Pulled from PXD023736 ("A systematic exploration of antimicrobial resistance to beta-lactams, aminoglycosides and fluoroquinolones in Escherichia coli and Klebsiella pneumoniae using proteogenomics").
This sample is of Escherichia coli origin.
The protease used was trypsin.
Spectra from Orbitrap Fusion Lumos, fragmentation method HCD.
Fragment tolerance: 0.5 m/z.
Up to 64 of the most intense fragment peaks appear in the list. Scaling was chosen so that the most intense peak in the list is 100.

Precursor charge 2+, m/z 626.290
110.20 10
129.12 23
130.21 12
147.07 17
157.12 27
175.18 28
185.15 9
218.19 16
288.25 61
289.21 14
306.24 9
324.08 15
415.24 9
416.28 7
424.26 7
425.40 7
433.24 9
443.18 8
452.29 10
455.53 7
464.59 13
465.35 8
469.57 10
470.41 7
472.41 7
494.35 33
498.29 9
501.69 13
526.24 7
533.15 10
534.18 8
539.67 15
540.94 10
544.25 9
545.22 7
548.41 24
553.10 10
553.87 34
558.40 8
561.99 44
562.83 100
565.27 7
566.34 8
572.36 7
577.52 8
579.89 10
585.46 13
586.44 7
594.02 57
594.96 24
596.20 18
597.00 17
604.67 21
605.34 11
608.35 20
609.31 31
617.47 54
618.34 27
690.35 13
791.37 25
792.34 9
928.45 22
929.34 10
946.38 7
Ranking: {"EGHHTSAEDLR": "99%"}
Mods: none
Elemental formula: C50H78N18O20
Calculated mass: 1250.5640 Da
Intensity explained: 31%
Cleavages seen: 6 of 10
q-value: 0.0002
Protein's organism: Escherichia coli
Measured neutral mass: 1250.565 Da
Residues the ladder does not order: G2-H3, S6-D9
Interpreted peaks: H immonium at 110.20, y(1)-H2O at 157.12, y(1) at 175.18, y(2) at 288.25, b(3) at 324.08, a(4) at 433.24, b(4)-H2O at 443.18, b(5)-H2O at 544.25, y(10)++ at 561.99, parent-H2O++ at 617.47, y(6) at 690.35, y(7) at 791.37, y(7) isotope at 792.34, y(8) at 928.45, y(8) isotope at 929.34, b(9)-H2O at 946.38